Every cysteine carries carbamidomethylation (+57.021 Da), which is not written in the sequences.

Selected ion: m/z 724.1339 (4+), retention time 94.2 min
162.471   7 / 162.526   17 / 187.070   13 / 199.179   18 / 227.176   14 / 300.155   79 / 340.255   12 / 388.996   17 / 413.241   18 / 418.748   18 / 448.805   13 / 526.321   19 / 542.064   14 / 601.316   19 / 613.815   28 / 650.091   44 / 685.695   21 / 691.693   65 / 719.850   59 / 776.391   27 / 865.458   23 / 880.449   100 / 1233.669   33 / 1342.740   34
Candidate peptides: {"DAIILIFANKQDLPDAM[+15.9949]KPHEIQEK": 0.90}
Calculated monoisotopic mass: 2892.5055 Da | Precursor error: +0.3 ppm | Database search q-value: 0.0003 | Precursor neutral mass: 2892.506 Da | Stretches of unproven order: D1-A2, I6-D12, P14-D15, A16-K18, P19-K25
Assignments: 187.070 b2, 199.179 int II-CO, 227.176 int II, 300.155 b3, 413.241 b4, 526.321 b5, 613.815 y10^2, 719.850 y12^2, 776.391 y13^2, 865.458 y22^3, 880.449 y7, 1342.740 b12

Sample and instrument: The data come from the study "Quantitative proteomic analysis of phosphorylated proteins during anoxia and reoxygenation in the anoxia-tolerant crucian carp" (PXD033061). The sample was obtained from Carassius carassius. Sample conditions: material: brain; extract: phosphopeptides (TiO2 enrichment). The digestion used trypsin. Data acquired on Q Exactive.